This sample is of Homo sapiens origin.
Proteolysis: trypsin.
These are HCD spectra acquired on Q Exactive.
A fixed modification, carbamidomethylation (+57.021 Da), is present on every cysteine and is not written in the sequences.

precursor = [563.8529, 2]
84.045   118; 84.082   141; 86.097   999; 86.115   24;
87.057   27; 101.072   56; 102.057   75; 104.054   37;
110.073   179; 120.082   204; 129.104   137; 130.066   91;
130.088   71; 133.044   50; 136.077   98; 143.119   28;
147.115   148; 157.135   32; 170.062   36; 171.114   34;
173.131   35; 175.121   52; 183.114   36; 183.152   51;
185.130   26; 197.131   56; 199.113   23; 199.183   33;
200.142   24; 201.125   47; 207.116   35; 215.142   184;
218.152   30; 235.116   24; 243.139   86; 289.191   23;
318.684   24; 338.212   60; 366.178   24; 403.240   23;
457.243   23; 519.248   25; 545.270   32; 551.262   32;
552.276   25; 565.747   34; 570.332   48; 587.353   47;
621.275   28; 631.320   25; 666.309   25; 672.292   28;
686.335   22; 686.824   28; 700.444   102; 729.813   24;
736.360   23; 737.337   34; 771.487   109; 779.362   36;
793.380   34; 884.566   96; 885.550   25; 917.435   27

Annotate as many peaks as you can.
147.115 y1 | 587.353 y5 | 700.444 y6 | 771.487 y7 | 884.566 y8 | 243.139 b2 | 129.104 y1-18 | 130.088 y1-17 | 570.332 y5-17 | 338.212 b3-18 | 102.057 a1 | 215.142 a2 | 157.135 internal LA-28 | 185.130 internal LA | 84.045 Imm-E-18 | 84.082 Imm-K-17 | 86.097 Imm-L/I | 101.072 Imm-Q

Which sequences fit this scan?
EILALQQALK (fairly confident)

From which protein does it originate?
Citron Rho-interacting kinase (CIT, O14578), residues 1099 to 1108.

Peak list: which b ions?
b2.